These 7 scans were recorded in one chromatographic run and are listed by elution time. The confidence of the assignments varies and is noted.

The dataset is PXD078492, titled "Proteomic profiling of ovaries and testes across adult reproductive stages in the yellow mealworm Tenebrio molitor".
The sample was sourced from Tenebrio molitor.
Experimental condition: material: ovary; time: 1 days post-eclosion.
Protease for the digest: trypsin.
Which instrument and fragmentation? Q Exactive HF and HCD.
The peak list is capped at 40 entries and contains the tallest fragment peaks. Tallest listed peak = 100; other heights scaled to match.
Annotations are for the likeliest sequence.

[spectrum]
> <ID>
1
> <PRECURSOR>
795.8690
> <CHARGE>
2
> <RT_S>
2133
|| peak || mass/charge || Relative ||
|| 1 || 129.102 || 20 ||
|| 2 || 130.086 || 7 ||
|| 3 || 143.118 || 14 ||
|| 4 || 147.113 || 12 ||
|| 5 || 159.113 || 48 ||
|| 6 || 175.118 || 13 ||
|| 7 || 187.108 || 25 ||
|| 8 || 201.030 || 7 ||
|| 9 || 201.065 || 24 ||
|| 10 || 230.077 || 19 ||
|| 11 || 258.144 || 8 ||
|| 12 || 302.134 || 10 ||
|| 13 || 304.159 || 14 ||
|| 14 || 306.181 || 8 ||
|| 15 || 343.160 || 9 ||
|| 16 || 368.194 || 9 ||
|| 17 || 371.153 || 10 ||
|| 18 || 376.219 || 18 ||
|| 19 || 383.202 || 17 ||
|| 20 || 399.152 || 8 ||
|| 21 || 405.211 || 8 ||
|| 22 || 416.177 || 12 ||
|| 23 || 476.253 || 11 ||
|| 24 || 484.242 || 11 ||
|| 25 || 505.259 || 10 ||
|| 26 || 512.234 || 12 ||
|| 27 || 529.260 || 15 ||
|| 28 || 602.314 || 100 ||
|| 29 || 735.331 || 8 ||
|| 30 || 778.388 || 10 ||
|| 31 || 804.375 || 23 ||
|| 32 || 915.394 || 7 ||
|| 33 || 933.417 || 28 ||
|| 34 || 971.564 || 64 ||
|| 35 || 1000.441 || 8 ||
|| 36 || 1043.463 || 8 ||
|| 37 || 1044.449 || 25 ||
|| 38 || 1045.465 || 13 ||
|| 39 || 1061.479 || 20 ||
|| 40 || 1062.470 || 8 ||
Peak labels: 129.102 = y1-H2O; 130.086 = y1-NH3; 147.113 = y1; 159.113 = a2; 187.108 = b2; 230.077 = int(DN); 258.144 = y2-NH3; 302.134 = b3; 343.160 = int(DNL); 376.219 = y3; 399.152 = b4-NH3; 416.177 = b4; 505.259 = y4; 512.234 = b5-NH3; 529.260 = b5; 602.314 = y5; 804.375 = y7; 915.394 = y8-H2O; 933.417 = y8; 1043.463 = y9-H2O; 1044.449 = y9-NH3; 1061.479 = y9
Assignment: SVDNLQESDPETQK selected as M+1
Estimated probability: 0.99
Calculated monoisotopic mass: 1588.7217 Da | Species: Tenebrio molitor

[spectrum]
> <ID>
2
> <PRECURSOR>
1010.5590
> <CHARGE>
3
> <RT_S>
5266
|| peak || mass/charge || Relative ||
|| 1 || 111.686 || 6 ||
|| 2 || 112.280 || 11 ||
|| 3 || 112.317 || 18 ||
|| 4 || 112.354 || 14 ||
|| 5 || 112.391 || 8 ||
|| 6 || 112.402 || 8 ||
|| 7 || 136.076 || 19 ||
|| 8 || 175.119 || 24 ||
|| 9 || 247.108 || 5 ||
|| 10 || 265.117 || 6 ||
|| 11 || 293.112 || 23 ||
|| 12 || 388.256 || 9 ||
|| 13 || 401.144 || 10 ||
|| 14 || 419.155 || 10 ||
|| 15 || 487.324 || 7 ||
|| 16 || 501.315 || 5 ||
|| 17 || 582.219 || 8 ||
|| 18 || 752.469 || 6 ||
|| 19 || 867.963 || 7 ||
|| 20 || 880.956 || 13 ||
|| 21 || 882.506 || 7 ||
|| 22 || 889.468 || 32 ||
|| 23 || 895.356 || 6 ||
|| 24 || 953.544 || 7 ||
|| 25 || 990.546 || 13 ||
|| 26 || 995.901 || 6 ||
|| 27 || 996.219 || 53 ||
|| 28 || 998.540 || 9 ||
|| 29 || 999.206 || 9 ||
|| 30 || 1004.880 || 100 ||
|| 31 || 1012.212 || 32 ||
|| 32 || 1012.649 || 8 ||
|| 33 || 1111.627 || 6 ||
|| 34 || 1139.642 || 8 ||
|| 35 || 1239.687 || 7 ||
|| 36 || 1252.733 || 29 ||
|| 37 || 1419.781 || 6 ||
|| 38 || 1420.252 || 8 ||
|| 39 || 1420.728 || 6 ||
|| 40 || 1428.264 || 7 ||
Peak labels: no ion series assigned
Assignment: not identified

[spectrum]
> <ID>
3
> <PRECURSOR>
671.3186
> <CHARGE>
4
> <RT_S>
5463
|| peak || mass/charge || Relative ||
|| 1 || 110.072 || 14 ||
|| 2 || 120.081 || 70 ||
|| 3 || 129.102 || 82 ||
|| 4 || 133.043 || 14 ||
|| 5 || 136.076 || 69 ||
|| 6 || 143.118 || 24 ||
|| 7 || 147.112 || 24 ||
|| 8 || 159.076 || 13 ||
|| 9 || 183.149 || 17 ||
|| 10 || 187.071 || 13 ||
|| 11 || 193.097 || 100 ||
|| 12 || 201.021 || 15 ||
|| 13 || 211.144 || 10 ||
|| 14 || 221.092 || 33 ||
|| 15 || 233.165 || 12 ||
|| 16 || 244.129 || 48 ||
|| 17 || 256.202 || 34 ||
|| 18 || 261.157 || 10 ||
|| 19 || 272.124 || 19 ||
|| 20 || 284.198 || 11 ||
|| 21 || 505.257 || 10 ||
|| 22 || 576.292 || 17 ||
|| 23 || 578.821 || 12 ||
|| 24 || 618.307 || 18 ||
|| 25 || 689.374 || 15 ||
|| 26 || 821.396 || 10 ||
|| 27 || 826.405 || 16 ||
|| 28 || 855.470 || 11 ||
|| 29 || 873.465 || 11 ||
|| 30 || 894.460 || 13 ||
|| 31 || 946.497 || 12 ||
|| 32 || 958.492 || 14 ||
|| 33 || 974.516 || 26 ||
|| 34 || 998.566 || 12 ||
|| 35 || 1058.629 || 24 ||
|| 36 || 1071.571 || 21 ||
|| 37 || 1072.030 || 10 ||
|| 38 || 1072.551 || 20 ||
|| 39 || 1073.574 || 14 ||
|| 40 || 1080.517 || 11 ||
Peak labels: 110.072 = imm H; 129.102 = y1-H2O; 133.043 = imm C(cam); 136.076 = imm Y; 147.112 = y1; 193.097 = a2; 221.092 = b2; 873.465 = y7; 974.516 = y8; 1072.030 = y18++; 1073.574 = y9
Assignment: GYASC[Carbamidomethyl]PYHSDINDKVTEELQNLK selected as M+1
Estimated probability: 0.90
Calculated monoisotopic mass: 2680.2439 Da | Species: Tenebrio molitor

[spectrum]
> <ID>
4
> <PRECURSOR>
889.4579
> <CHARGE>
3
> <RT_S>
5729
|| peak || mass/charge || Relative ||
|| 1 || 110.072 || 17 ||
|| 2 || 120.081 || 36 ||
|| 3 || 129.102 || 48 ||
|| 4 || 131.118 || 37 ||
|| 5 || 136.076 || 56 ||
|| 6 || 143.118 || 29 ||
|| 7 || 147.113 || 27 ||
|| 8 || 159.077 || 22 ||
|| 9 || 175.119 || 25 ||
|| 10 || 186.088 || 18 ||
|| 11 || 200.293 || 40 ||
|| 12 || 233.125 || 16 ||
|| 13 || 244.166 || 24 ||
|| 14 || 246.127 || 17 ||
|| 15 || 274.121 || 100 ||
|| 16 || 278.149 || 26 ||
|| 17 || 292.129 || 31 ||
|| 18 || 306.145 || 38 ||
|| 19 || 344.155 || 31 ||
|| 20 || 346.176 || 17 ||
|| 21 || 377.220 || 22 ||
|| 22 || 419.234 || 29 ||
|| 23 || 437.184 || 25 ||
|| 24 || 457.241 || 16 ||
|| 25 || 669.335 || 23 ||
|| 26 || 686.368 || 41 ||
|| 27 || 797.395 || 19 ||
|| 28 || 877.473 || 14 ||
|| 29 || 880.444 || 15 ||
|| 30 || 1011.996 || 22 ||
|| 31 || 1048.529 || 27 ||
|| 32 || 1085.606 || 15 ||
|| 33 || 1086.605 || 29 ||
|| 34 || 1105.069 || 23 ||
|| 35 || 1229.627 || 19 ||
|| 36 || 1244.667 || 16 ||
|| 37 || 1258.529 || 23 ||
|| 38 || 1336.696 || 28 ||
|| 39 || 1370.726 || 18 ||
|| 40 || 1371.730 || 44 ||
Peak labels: 110.072 = imm H; 159.077 = b2; 175.119 = y1; 344.155 = b4; 457.241 = b5; 669.335 = y5; 797.395 = y6; 1048.529 = y18++; 1105.069 = y19++; 1336.696 = y11
Assignment: ASGQIITSTQNEVGLQQIQHLEDR selected as M+1
Estimated probability: 0.90
Calculated monoisotopic mass: 2664.3467 Da | Species: Tenebrio molitor

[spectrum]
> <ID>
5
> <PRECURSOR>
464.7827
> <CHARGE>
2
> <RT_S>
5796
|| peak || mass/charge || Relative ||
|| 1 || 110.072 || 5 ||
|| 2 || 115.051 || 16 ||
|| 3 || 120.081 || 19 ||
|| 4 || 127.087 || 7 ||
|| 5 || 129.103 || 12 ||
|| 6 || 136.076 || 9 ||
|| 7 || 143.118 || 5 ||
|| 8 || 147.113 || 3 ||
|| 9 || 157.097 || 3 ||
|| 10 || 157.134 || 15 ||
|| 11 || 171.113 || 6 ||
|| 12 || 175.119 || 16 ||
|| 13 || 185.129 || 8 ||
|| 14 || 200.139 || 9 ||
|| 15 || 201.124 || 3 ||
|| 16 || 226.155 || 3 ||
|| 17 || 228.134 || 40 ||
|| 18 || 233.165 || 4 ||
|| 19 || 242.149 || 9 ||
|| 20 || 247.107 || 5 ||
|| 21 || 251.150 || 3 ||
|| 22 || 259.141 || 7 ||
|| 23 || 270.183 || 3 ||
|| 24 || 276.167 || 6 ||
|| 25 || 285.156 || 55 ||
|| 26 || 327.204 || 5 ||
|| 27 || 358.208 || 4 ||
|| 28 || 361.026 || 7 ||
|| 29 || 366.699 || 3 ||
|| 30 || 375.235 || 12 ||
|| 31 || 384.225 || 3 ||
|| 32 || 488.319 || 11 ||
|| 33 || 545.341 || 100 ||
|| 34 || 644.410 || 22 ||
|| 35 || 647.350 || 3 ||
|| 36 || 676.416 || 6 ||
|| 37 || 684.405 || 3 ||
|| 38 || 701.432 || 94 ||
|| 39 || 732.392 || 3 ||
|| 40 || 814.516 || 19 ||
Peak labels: 115.051 = b1; 129.103 = int(GV-CO); 143.118 = int(LG-CO); 157.097 = int(GV); 171.113 = int(LG); 175.119 = y1; 200.139 = a2; 201.124 = int(VT); 228.134 = b2; 259.141 = y2-NH3; 270.183 = int(LGV); 276.167 = y2; 285.156 = b3; 327.204 = int(LGVG); 358.208 = y3-NH3; 375.235 = y3; 384.225 = b4; 488.319 = y4; 545.341 = y5; 644.410 = y6; 684.405 = y7-NH3; 701.432 = y7; 814.516 = y8
Assignment: [Carbamyl]-ALGVGLVTR
Estimated probability: 0.90
Calculated monoisotopic mass: 927.5502 Da | Species: Tenebrio molitor

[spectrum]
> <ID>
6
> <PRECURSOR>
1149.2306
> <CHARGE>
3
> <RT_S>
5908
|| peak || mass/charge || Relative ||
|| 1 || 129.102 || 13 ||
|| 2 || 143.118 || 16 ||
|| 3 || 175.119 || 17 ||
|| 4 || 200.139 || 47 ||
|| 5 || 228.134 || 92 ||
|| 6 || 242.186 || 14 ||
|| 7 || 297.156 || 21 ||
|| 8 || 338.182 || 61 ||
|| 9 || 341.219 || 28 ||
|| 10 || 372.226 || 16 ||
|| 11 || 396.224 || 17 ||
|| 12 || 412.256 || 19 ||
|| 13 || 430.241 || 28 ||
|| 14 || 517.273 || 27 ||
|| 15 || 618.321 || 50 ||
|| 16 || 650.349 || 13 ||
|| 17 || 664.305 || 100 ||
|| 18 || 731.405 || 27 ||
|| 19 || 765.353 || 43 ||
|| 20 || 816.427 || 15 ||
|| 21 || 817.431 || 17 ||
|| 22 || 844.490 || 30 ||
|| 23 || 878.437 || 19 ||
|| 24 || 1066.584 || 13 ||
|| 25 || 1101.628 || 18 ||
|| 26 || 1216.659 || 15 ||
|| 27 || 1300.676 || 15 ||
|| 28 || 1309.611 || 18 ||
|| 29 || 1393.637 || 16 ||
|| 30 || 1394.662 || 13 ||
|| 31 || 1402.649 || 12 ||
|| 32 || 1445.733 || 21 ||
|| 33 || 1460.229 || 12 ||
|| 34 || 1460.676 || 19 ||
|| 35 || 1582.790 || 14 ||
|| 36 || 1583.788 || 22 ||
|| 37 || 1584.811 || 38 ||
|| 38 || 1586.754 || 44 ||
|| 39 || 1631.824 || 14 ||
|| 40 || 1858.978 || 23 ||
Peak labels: 175.119 = y1; 200.139 = a2; 228.134 = b2; 338.182 = y2; 341.219 = b3; 412.256 = b4; 664.305 = y6; 765.353 = y7; 878.437 = y8; 1309.611 = y25++; 1393.637 = y13; 1402.649 = y27++
Assignment: VQLAIDSVPNRGDIVGEDATGTNNEITPGGDYR selected as M+2
Estimated probability: 0.90
Calculated monoisotopic mass: 3442.6601 Da | Species: Tenebrio molitor

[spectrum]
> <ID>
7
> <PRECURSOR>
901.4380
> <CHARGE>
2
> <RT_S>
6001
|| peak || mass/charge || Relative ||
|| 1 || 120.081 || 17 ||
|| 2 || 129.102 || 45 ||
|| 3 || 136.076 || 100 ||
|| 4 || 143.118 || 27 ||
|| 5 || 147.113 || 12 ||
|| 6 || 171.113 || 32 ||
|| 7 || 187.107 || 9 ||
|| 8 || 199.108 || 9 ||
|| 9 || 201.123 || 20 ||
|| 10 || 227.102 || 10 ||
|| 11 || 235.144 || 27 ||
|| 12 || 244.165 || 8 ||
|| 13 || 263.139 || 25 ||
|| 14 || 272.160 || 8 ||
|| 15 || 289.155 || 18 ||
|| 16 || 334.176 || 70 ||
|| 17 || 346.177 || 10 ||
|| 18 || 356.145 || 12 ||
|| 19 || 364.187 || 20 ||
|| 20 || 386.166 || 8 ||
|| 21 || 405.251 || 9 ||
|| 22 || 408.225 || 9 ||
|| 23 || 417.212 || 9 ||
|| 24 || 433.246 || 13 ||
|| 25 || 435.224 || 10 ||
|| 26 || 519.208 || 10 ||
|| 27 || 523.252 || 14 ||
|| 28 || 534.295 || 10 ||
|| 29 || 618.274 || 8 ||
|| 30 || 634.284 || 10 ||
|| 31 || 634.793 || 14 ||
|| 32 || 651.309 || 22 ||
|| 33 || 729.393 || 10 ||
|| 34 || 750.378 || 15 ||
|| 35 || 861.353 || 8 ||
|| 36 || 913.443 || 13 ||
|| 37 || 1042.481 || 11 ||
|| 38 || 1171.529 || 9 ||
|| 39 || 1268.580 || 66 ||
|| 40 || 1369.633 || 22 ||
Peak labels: 120.081 = imm F; 129.102 = y1-H2O; 136.076 = imm Y; 143.118 = a2; 147.113 = y1; 171.113 = b2; 199.108 = int(TP); 201.123 = int(VT); 227.102 = int(PE); 235.144 = int(VY-CO); 263.139 = int(VY); 334.176 = b3; 346.177 = int(YVT-H2O); 356.145 = int(PEE); 364.187 = int(YVT); 405.251 = a4; 408.225 = y3; 433.246 = b4; 519.208 = int(PEEY); 523.252 = y4; 534.295 = b5; 618.274 = int(PEEYV); 634.284 = y5-NH3; 634.793 = y10++; 651.309 = y5; 750.378 = y6; 913.443 = y7; 1042.481 = y8; 1171.529 = y9; 1268.580 = y10; 1369.633 = y11
Assignment: AVYVTPEEYVQDNFK
Estimated probability: 0.99
Calculated monoisotopic mass: 1800.8570 Da | Specificity: one end was not made by the enzyme